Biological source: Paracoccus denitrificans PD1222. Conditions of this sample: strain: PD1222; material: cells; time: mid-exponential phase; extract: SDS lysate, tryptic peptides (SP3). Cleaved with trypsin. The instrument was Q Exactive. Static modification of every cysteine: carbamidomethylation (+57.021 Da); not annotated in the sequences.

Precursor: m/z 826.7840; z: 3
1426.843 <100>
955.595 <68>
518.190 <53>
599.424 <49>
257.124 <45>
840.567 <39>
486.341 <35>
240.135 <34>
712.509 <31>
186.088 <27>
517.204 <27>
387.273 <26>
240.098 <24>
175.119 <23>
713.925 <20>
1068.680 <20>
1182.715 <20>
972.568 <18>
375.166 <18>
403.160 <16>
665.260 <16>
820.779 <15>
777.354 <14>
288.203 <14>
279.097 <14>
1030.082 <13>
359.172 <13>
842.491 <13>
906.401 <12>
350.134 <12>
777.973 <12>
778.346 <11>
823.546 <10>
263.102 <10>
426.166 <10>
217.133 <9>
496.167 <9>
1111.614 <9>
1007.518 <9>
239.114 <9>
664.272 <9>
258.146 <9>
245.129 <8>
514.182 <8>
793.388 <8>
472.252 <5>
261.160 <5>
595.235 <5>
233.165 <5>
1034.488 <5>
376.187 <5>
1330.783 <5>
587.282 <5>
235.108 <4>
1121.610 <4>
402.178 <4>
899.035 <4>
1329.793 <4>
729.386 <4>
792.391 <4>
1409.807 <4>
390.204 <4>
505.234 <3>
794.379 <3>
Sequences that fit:
1. QGAYDFIEKPFNIDQLLVVIR: very high
Modifications: none
Mass error: -0.7 ppm
Share of listed intensity explained: 92%
Bond coverage: 19 of 20
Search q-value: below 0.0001
Protein's organism: Paracoccus denitrificans
Measured neutral mass: 2477.330 Da
Matched peaks: y1 175.119; b2 186.088; int(PF-CO) 217.133; int(FI-CO) 233.165; int(AY) 235.108; b3-H2O 239.114; b3-NH3 240.098; int(EK-H2O) 240.135; int(PF) 245.129; b3 257.124; int(EK) 258.146; int(FI) 261.160; int(DF) 263.102; int(YD) 279.097; y2 288.203; int(AYD) 350.134; int(PFN) 359.172; int(DFI) 376.187; y3 387.273; int(FIE) 390.204; b4-H2O 402.178; b4-NH3 403.160; int(YDF) 426.166; y4 486.341; b5-H2O 517.204; b5-NH3 518.190; int(PFNID) 587.282; y5 599.424; b6-H2O 664.272; b6-NH3 665.260; y6 712.509; y12^2 713.925; b7-H2O 777.354; y13^2 777.973; b7-NH3 778.346; prec-H2O^3 820.779; y7-NH3 823.546; y7 840.567; y14^2 842.491; y15^2 899.035; b8-H2O 906.401; y8 955.595; y16^2 972.568; y17^2 1030.082; b9-H2O 1034.488; y9 1068.680; y18^2 1111.614; y10 1182.715; y11 1329.793; y12-NH3 1409.807; y12 1426.843